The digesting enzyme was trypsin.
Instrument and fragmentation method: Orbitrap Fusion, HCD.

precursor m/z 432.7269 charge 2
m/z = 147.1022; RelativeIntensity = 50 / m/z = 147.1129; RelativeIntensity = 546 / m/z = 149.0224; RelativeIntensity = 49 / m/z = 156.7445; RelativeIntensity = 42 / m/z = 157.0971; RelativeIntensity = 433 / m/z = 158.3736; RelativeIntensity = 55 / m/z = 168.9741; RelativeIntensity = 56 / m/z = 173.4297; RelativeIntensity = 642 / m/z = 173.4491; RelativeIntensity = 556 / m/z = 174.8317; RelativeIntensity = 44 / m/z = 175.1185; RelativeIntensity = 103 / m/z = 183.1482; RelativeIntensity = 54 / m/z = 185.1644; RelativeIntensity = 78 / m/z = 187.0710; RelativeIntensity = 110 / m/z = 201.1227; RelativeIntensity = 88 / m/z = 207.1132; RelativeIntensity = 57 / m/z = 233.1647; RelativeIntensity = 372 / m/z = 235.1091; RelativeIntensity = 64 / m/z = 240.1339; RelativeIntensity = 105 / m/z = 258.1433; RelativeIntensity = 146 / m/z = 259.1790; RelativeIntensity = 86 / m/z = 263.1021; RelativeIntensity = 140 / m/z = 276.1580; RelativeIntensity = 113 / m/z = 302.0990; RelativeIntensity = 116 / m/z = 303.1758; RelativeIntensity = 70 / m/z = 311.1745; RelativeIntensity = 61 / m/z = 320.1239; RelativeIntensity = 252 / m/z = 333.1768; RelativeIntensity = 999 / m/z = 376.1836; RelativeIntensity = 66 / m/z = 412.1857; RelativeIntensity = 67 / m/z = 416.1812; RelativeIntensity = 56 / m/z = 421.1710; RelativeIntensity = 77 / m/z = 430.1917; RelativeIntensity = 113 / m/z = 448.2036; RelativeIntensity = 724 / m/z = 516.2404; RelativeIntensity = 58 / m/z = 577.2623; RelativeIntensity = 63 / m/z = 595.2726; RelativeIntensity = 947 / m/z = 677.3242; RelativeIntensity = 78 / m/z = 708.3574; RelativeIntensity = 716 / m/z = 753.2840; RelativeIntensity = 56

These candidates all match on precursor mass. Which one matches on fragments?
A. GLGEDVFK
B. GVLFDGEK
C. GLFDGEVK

B, peptide GVLFDGEK. b and y ions with a match: 1 for A, 7 for B and 1 for C.

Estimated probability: 0.99
Peak annotations:
333.1768: y3
595.2726: y5
448.2036: y4
708.3574: y6
147.1129: y1
157.0971: b2
320.1239: FDG internal
258.1433: y2-H2O
263.1021: FD internal
302.0990: DGE internal
276.1580: y2
430.1917: y4-H2O
187.0710: GE internal
235.1091: FD-CO internal
577.2623: y5-H2O